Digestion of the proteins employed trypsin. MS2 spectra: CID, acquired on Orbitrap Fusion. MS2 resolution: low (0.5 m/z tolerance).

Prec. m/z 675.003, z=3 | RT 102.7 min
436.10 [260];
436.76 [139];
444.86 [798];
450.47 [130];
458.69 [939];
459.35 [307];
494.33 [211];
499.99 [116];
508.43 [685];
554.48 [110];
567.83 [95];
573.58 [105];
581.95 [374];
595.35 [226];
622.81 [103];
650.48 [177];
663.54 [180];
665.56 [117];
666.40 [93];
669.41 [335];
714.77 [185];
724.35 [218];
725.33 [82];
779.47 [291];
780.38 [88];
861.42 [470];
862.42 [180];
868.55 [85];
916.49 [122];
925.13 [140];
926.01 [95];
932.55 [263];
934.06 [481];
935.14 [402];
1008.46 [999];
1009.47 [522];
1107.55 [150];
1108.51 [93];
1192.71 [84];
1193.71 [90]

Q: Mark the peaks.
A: 595.35 -> y4, 724.35 -> y5, 861.42 -> y6, 1008.46 -> y7, 1107.55 -> y8, 554.48 -> y8²⁺, 622.81 -> y9²⁺, 916.49 -> b5, 458.69 -> b5²⁺, 508.43 -> b6²⁺, 581.95 -> b7²⁺, 650.48 -> b8²⁺, 714.77 -> b9²⁺, 868.55 -> b11²⁺, 925.13 -> b12²⁺, 779.47 -> b4 or b10-H2O²⁺, 669.41 -> prec-H2O³⁺, 725.33 -> y5 M+1, 862.42 -> y6 M+1, 1009.47 -> y7 M+1, 1108.51 -> y8 M+1

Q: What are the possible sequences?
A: {"(+304.21)-LSC(+57.02)NHVFHEFC(+57.02)IR": "99%"}

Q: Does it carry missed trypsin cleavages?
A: Zero missed sites.

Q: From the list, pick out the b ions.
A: b5, b6, b7, b8, b9, b11 and b12.